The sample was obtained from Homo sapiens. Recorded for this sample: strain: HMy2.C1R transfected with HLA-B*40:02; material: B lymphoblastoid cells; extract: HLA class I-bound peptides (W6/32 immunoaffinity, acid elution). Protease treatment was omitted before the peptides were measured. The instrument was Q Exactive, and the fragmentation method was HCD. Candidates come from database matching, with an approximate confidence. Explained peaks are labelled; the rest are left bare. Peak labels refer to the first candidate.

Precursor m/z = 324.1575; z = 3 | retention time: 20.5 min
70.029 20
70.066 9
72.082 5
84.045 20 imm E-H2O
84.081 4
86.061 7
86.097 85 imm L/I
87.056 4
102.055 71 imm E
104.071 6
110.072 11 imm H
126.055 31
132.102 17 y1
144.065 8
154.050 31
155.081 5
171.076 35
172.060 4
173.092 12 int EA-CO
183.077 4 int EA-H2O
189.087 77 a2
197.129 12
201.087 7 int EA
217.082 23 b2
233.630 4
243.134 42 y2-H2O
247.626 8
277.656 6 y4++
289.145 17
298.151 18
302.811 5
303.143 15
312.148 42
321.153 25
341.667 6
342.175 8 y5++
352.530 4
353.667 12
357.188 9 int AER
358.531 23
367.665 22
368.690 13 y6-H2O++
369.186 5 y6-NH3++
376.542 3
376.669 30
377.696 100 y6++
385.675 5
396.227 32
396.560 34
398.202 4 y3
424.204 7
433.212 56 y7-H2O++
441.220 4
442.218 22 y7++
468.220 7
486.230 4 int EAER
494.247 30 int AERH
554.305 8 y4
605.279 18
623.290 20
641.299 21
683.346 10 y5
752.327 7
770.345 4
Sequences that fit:
  SEAERHEL - 99%
Calculated monoisotopic mass: 969.4516 Da | Bonds covered: 6 of 7 | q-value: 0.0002 | Residues the ladder does not order: H6-E7